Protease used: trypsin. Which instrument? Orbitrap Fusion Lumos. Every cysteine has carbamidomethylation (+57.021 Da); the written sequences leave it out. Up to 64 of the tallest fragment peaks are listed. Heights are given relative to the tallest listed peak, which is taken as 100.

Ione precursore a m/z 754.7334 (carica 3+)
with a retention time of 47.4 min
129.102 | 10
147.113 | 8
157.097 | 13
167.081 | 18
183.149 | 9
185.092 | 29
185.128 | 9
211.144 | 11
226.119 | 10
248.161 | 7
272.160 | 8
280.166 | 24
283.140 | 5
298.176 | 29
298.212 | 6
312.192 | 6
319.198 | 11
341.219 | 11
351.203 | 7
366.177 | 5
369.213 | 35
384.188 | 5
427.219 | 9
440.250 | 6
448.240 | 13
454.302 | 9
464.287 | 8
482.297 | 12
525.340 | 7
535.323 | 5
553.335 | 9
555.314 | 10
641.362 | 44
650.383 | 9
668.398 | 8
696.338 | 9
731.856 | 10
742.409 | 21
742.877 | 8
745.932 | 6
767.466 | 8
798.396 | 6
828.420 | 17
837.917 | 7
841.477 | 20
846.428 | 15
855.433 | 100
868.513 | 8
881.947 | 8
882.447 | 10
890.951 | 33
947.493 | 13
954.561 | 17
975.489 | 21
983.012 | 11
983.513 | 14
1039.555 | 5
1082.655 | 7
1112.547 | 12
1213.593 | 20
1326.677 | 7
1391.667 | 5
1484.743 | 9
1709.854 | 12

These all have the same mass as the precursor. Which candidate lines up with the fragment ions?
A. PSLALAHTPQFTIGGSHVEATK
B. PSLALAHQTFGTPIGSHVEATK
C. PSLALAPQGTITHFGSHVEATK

Candidate C.

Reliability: 99%
Assigned peaks: y1 at 147.113, y2 at 248.161, y3 at 319.198, y4 at 448.240, y8 at 828.420, y9 at 975.489, y10 at 1112.547, y11 at 1213.593, y12 at 1326.677, y14 at 1484.743, y14++ at 742.877, y16 at 1709.854, y16++ at 855.433, y17++ at 890.951, y18++ at 947.493, y19++ at 983.012, y20++ at 1039.555, b2 at 185.092, b3 at 298.176, b4 at 369.213, b5 at 482.297, b6 at 553.335, b7 at 650.383, y1-H2O at 129.102, y15-NH3++ at 798.396, y16-H2O++ at 846.428, y17-H2O++ at 881.947, b2-H2O at 167.081, b3-H2O at 280.166, b4-H2O at 351.203, b5-H2O at 464.287, b6-H2O at 535.323, a2 at 157.097, a4 at 341.219, a5 at 454.302, a6 at 525.340, LA internal at 185.128, PQ internal at 226.119, SLA internal at 272.160, PQG internal at 283.140, LAL internal at 298.212, HVE internal at 366.177, PQGT internal at 384.188, y17-H2O++ isotope at 882.447, y19++ isotope at 983.513